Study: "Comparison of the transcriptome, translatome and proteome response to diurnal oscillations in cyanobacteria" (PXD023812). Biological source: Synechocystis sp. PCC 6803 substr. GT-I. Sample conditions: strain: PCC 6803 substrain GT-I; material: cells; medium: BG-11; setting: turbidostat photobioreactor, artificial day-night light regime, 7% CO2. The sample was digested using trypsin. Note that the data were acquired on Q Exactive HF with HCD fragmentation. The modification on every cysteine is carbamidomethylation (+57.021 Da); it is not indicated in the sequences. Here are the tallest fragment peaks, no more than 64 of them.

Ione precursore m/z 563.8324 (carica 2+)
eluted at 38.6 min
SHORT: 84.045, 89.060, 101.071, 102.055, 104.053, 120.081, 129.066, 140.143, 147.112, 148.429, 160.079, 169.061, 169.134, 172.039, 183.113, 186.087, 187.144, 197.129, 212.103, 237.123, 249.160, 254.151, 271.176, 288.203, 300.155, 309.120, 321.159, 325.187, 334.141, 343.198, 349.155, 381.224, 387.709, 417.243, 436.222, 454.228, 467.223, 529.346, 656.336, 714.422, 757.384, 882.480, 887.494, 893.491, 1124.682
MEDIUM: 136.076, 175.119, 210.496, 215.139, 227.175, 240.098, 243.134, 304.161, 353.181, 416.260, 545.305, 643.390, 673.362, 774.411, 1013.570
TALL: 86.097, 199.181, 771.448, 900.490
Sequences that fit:
1) ILEGANLQIR, 99%
Modified residues: none
Formula: C49H87N15O15
Explained intensity: 75%
Bond coverage: 9 of 9
Stretches of unproven order: none
Assignments: 84.045 = E-H2O immonium, 86.097 = L/I immonium, 101.071 = Q immonium, 102.055 = E immonium, 129.066 = int GA, 175.119 = y1, 186.087 = int AN, 199.181 = a2, 215.139 = int LE-CO, 227.175 = b2, 243.134 = int LE, 271.176 = y2-NH3, 288.203 = y2, 300.155 = int LEG, 416.260 = y3, 529.346 = y4, 643.390 = y5, 714.422 = y6, 771.448 = y7, 882.480 = y8-H2O, 900.490 = y8, 1013.570 = y9